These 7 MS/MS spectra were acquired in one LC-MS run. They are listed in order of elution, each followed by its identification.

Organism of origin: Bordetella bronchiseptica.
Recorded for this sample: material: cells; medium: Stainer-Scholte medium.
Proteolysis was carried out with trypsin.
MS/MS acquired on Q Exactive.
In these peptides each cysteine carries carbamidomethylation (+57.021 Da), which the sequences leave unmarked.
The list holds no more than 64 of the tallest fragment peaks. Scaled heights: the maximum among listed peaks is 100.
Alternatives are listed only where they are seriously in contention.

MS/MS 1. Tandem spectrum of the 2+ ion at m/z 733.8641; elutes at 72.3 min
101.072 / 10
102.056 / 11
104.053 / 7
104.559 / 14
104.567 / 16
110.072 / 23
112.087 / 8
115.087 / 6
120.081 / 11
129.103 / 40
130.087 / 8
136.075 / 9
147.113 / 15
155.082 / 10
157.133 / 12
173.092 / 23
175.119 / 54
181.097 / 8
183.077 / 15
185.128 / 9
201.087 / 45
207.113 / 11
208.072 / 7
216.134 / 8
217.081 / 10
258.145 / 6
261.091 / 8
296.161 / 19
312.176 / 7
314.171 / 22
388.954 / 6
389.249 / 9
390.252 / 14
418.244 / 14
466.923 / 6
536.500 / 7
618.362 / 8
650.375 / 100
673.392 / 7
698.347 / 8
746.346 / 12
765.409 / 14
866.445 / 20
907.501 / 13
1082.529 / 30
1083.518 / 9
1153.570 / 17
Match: EALASETDPAAVHR
Match confidence: very strong, 99%
Close rivals: none close
What each peak is: 175.119 [y1 +R] | 312.176 [y2 +H] | 650.375 [y6] | 765.409 [y7 +D] | 866.445 [y8 +T] | 1082.529 [y10 +SE] | 1153.570 [y11 +A] | 201.087 [b2 +EA] | 314.171 [b3 +L] | 183.077 [b2-H2O] | 296.161 [b3-H2O] | 102.056 [a1] | 173.092 [a2] | 157.133 [int. AL-CO] | 185.128 [int. AL] | 217.081 [int. SE] | 110.072 [immonium H] | 112.087 [immonium R-NH3]

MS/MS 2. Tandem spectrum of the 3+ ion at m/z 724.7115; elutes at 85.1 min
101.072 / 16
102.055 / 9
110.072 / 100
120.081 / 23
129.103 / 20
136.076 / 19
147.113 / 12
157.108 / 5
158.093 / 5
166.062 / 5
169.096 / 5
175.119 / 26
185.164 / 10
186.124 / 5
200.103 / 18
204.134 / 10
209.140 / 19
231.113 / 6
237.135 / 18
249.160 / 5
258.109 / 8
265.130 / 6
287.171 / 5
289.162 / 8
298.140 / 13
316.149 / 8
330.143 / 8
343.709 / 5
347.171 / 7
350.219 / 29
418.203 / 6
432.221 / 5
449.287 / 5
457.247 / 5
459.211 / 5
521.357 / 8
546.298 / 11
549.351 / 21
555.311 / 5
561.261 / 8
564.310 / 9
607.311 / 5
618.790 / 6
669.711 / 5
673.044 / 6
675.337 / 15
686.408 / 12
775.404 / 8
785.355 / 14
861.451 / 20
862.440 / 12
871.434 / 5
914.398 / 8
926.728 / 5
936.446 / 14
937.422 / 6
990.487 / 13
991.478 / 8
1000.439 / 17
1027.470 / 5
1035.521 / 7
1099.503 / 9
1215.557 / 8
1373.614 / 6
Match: RPVPVHLSATSLESHEEAGR
Match confidence: very strong, 99%
Close rivals: none close
What each peak is: 175.119 [y1 +R] | 432.221 [y4 +EAG] | 561.261 [y5 +E] | 785.355 [y7 +SH] | 914.398 [y8 +E] | 1027.470 [y9 +L] | 1215.557 [y11 +TS] | 1373.614 [y13 +SA] | 549.351 [b5] | 686.408 [b6 +H] | 343.709 [b6(2+)] | 157.108 [y1-H2O] | 158.093 [y1-NH3] | 237.135 [b2-NH3] | 564.310 [b11-H2O(2+)] | 862.440 [b16-NH3(2+)] | 990.487 [b19-H2O(2+)] | 521.357 [a5] | 258.109 [int. EAG] | 102.055 [immonium E] | 110.072 [immonium H]
Further peaks fit a co-eluting peptide: IVHVDATSQFM[+15.9949]GK/2 at m/z 724.87, with 147.113 [y1] | 204.134 [y2] | 350.219 [b3] | 449.287 [b4] | 1000.439 [y9] | 1099.503 [y10]

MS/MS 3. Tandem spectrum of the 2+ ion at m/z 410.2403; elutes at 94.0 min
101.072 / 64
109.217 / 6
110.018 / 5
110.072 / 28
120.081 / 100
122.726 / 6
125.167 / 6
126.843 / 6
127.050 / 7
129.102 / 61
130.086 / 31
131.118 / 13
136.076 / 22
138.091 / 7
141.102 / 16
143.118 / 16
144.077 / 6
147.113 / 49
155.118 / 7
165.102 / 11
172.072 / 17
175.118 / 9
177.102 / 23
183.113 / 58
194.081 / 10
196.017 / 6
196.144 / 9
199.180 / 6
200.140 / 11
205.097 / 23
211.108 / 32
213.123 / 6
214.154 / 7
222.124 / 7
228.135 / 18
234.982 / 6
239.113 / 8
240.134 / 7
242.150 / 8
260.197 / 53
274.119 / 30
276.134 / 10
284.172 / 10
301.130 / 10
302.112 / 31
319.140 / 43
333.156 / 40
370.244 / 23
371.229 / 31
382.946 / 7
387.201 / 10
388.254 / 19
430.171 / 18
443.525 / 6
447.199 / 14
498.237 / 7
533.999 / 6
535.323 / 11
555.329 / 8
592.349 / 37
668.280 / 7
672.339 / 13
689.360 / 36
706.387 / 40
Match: LNGFQLK
Match confidence: very strong, 99%
Close rivals: none close
What each peak is: 147.113 [y1 +K] | 260.197 [y2 +L] | 388.254 [y3 +Q] | 535.323 [y4 +F] | 592.349 [y5 +G] | 706.387 [y6 +N] | 228.135 [b2 +LN] | 129.102 [y1-H2O] | 130.086 [y1-NH3] | 370.244 [y3-H2O] | 371.229 [y3-NH3] | 689.360 [y6-NH3] | 211.108 [b2-NH3] | 200.140 [a2] | 319.140 [int. NGF] | 333.156 [int. GFQ] | 447.199 [int. NGFQ] | 101.072 [immonium Q] | 120.081 [immonium F]

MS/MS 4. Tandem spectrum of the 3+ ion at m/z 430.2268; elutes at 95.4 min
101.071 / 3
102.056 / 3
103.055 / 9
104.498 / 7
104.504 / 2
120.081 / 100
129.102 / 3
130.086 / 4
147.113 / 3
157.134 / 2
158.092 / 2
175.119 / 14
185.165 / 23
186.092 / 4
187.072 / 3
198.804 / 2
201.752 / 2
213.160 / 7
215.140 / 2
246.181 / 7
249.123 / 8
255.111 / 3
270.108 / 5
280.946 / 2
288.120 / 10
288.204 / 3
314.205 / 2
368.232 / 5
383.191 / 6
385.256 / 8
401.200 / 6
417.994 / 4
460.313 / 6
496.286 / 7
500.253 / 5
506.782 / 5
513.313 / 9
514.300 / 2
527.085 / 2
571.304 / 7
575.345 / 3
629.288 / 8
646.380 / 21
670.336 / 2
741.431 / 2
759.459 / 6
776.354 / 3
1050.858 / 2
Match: FEDRLDQPLR
Match confidence: very strong, 99%
Close rivals: none close
What each peak is: 175.119 [y1 +R] | 288.204 [y2 +L] | 385.256 [y3 +P] | 513.313 [y4 +Q] | 741.431 [y6 +LD] | 506.782 [y8(2+) +DR] | 571.304 [y9(2+) +E] | 776.354 [b6] | 158.092 [y1-NH3] | 368.232 [y3-NH3] | 496.286 [y4-NH3] | 249.123 [a2] | 101.071 [immonium Q] | 102.056 [immonium E] | 120.081 [immonium F]
Further peaks fit a co-eluting peptide: VLADTLVK/2 at m/z 429.77, with 147.113 [y1] | 213.160 [b2] | 246.181 [y2] | 460.313 [y4] | 575.345 [y5] | 646.380 [y6] | 759.459 [y7]

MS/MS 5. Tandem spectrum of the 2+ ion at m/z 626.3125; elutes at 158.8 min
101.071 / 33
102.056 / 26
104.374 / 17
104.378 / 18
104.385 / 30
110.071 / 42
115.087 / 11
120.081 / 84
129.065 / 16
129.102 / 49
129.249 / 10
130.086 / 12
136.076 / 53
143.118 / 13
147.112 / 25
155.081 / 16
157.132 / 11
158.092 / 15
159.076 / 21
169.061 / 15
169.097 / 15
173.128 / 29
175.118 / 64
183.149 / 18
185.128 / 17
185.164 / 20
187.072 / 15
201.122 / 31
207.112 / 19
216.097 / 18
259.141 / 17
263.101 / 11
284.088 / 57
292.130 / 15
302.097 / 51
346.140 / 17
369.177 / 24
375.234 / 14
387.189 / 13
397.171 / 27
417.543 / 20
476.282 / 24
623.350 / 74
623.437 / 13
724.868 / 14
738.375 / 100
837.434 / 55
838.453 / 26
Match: EGDLVDFTVTR
Match confidence: very strong, 99%
Close rivals: none close
What each peak is: 175.118 [y1 +R] | 375.234 [y3 +VT] | 476.282 [y4 +T] | 623.350 [y5 +F] | 738.375 [y6 +D] | 187.072 [b2 +EG] | 302.097 [b3 +D] | 158.092 [y1-NH3] | 259.141 [y2-NH3] | 169.061 [b2-H2O] | 284.088 [b3-H2O] | 397.171 [b4-H2O] | 102.056 [a1] | 159.076 [a2] | 173.128 [int. TV-CO] | 201.122 [int. TV] | 263.101 [int. DF] | 120.081 [immonium F]

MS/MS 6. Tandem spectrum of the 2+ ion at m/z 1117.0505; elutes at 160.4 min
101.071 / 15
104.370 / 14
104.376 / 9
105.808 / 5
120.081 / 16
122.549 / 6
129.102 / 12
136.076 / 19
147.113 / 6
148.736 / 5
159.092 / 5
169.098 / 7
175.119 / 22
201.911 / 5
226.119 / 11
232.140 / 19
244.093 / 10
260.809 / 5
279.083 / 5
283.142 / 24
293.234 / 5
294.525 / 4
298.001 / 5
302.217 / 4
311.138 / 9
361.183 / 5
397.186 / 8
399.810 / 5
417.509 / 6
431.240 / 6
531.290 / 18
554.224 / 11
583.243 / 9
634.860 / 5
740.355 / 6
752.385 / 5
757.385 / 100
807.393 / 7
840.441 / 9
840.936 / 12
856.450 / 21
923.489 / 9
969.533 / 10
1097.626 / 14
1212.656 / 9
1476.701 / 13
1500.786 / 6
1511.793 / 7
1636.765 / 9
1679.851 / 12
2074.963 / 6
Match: YFQDPANNADKLVPEGIEGR
Match confidence: very strong, 99%
Close rivals: none close
What each peak is: 175.119 [y1 +R] | 232.140 [y2 +G] | 361.183 [y3 +E] | 531.290 [y5 +GI] | 757.385 [y7 +PE] | 856.450 [y8 +V] | 969.533 [y9 +L] | 1097.626 [y10 +K] | 1212.656 [y11 +D] | 1511.793 [y14 +NNA] | 1679.851 [y16 +PA] | 840.441 [y16(2+)] | 311.138 [b2 +YF] | 554.224 [b4 +QD] | 1476.701 [b13] | 740.355 [y7-NH3] | 283.142 [a2] | 169.098 [int. PA] | 244.093 [int. QD] | 397.186 [int. PANN] | 583.243 [int. PANNAD] | 101.071 [immonium Q] | 120.081 [immonium F] | 136.076 [immonium Y] | 840.936 [y16(2+) isotope]

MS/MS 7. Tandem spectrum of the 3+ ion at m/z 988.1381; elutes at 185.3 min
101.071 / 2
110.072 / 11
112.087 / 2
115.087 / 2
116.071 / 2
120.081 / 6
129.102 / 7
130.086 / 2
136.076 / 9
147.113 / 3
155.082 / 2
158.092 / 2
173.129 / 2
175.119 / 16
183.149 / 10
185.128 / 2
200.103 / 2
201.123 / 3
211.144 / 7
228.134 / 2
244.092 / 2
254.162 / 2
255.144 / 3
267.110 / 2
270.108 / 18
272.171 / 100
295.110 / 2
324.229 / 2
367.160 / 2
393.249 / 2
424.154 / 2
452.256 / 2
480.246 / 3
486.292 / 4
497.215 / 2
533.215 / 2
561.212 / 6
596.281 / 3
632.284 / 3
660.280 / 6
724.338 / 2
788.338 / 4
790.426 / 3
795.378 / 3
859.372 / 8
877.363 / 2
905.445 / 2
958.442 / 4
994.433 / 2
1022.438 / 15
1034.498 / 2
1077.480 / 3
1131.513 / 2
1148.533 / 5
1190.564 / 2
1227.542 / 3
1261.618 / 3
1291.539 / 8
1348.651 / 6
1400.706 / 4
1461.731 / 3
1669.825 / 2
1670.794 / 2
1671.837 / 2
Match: M[+15.9949]FEHVQAYPGDPILSLNEDFQKDPR
Match confidence: very strong, 99%
Close rivals: none close
What each peak is: 175.119 [y1 +R] | 272.171 [y2 +P] | 790.426 [y6] | 905.445 [y7 +D] | 1034.498 [y8 +E] | 1148.533 [y9 +N] | 1261.618 [y10 +L] | 1348.651 [y11 +S] | 1461.731 [y12 +L] | 295.110 [b2 +M[+15.9949]F] | 424.154 [b3 +E] | 561.212 [b4 +H] | 660.280 [b5 +V] | 788.338 [b6 +Q] | 859.372 [b7 +A] | 1022.438 [b8 +Y] | 1291.539 [b11 +PGD] | 158.092 [y1-NH3] | 254.162 [y2-H2O] | 255.144 [y2-NH3] | 1131.513 [y9-NH3] | 497.215 [b4-CH4SO] | 596.281 [b5-CH4SO] | 724.338 [b6-CH4SO] | 795.378 [b7-CH4SO] | 958.442 [b8-CH4SO] | 1227.542 [b11-CH4SO] | 533.215 [a4] | 632.284 [a5] | 155.082 [int. PG] | 173.129 [int. LS-CO] | 183.149 [int. PI-CO] | 200.103 [int. QA] | 201.123 [int. LS] | 211.144 [int. PI] | 228.134 [int. VQ] | 244.092 [int. NE] | 267.110 [int. EH] | 270.108 [int. PGD] | 324.229 [int. PIL] | 367.160 [int. PGDP] | 480.246 [int. PGDPI] | 101.071 [immonium Q] | 110.072 [immonium H] | 112.087 [immonium R-NH3] | 120.081 [immonium F] | 136.076 [immonium Y]